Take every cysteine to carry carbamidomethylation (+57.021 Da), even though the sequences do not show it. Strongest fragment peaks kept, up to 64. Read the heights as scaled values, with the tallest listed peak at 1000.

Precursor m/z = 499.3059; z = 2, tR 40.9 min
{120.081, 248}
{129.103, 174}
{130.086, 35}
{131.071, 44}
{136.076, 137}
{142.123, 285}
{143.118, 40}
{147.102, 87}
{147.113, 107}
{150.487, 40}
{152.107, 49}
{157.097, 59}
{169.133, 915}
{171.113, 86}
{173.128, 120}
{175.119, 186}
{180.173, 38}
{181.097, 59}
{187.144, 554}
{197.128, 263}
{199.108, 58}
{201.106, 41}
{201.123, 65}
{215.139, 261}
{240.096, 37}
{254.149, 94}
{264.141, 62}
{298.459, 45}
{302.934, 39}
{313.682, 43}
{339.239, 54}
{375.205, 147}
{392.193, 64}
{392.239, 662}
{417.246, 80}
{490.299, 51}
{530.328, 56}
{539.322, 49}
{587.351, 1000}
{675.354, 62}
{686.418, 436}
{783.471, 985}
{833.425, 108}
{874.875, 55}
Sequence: ITPVGLLER
Match probability: 99%
Modifications: none
Calculated monoisotopic mass: 996.5968 Da
Precursor error: +0.5 ppm
Intensity explained: 63%
Cleavages seen: 6 of 8
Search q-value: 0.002
Neutral mass: 996.597 Da
Cleavage: one end was not made by the enzyme
What each peak is:
129.10 → VG-28 internal
143.12 → GL-28 internal
157.10 → VG internal
171.11 → GL internal
175.12 → y1
181.10 → TP-18 internal
187.14 → a2
197.13 → b2-18
199.11 → TP internal
215.14 → b2
254.15 → PVG internal
392.24 → y7^2
417.25 → y3
490.30 → parent-18^2
530.33 → y4
587.35 → y5
686.42 → y6
783.47 → y7

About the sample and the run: Digestion enzyme: trypsin. Acquired on Q Exactive HF with HCD.